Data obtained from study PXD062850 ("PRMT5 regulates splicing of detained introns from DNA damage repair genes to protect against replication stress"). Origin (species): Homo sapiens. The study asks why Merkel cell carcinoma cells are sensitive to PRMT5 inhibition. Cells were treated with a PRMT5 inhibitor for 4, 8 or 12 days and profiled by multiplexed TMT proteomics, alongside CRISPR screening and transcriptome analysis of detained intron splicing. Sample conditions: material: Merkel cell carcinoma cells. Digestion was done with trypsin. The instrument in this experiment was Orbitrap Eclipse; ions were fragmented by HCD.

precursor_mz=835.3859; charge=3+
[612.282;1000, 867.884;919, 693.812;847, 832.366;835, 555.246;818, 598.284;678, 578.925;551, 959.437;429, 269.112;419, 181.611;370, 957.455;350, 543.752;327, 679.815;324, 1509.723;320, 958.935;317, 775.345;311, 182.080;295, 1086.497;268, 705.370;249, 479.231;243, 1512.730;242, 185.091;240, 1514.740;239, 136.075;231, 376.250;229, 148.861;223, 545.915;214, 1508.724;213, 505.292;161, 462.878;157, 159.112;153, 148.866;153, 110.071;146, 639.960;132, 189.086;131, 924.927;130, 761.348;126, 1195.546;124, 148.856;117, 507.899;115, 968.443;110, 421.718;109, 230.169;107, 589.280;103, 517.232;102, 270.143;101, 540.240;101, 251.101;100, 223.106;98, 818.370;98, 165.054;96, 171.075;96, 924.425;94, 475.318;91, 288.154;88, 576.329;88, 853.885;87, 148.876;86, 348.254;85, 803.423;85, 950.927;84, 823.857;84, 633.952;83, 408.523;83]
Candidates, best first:
- (tmtpro)-AEAEHDEHYYNAISVTTSY	99%
Modifications: a TMTpro tag on the N-terminus
Molecular formula: C104[13C]7H159N25[15N]2O39
Calculated monoisotopic mass: 2503.1464 Da
Precursor mass error: -4.2 ppm
Backbone bonds with an ion: 15 of 18
From protein: RNA polymerase-associated protein CTR9 homolog (CTR9, Q6PD62)
Protein's organism: Homo sapiens
Peak assignments: 110.071: imm(H), 136.075: imm(Y), 171.075: TS-H2O internal, 182.080: y1, 189.086: TS internal, 251.101: y2-H2O, 269.112: y2, 270.143: SVT-H2O internal, 288.154: SVT internal, 348.254: a1, 376.250: b1, 421.718: b5++, 479.231: b6++, 505.292: b2, 543.752: b7++, 576.329: b3, 612.282: b8++, 693.812: b9++, 705.370: b4, 775.345: b10++, 823.857: b11-NH3++, 832.366: b11++, 867.884: b12++, 924.425: b13++, 924.927: b13++ 13C, 957.455: b6, 958.935: b14-H2O++, 959.437: b14-H2O++ 13C, 1086.497: b7